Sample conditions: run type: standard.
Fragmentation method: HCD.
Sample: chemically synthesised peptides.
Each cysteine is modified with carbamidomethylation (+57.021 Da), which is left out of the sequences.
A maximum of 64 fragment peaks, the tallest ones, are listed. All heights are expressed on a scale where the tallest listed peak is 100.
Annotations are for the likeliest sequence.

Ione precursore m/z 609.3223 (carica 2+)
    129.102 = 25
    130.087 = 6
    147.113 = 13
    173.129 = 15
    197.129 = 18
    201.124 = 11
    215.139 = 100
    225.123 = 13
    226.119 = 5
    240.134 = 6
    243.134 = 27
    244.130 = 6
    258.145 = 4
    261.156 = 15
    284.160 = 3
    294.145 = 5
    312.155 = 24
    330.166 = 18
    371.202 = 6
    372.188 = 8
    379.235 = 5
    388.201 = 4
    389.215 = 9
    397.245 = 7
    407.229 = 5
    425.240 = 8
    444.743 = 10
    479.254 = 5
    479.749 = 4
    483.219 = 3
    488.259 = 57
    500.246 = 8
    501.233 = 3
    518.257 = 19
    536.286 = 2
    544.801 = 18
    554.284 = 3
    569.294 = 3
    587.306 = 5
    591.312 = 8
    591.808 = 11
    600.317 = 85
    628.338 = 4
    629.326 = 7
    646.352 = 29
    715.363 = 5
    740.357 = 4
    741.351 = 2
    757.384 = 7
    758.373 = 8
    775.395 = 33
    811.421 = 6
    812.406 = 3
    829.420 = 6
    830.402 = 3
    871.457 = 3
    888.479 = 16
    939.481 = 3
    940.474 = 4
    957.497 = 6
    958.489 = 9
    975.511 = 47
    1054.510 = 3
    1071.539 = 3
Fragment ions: 147.113 -> y1 +K, 261.156 -> y2 +N, 389.215 -> y3 +Q, 518.257 -> y4 +E, 646.352 -> y5 +K, 775.395 -> y6 +E, 388.201 -> y6++, 888.479 -> y7 +L, 444.743 -> y7++, 975.511 -> y8 +S, 488.259 -> y8++, 544.801 -> y9++ +L, 243.134 -> b2 +EL, 330.166 -> b3 +S, 957.497 -> b8, 1071.539 -> b9 +N, 129.102 -> y1-H2O, 130.087 -> y1-NH3, 244.130 -> y2-NH3, 371.202 -> y3-H2O, 372.188 -> y3-NH3, 500.246 -> y4-H2O, 501.233 -> y4-NH3, 628.338 -> y5-H2O, 629.326 -> y5-NH3, 757.384 -> y6-H2O, 758.373 -> y6-NH3, 871.457 -> y7-NH3, 958.489 -> y8-NH3, 479.749 -> y8-NH3++, 536.286 -> y9-NH3++, 225.123 -> b2-H2O, 312.155 -> b3-H2O, 425.240 -> b4-H2O, 554.284 -> b5-H2O, 811.421 -> b7-H2O, 812.406 -> b7-NH3, 939.481 -> b8-H2O, 1054.510 -> b9-NH3, 215.139 -> a2, 600.317 -> prec-H2O++, 173.129 -> internal-LS-CO, 201.124 -> internal-LS, 240.134 -> internal-EK-H2O, 258.145 -> internal-EK
First choice: ELSLEKEQNK
Confidence: 0.99
Alternatives: n/a
Mods: none | Formula: C51H88N14O20 | Precursor mass error: +0.1 ppm | Explained intensity: 87% | Observed mass: 1216.630 Da | Residues whose order the peaks leave open: none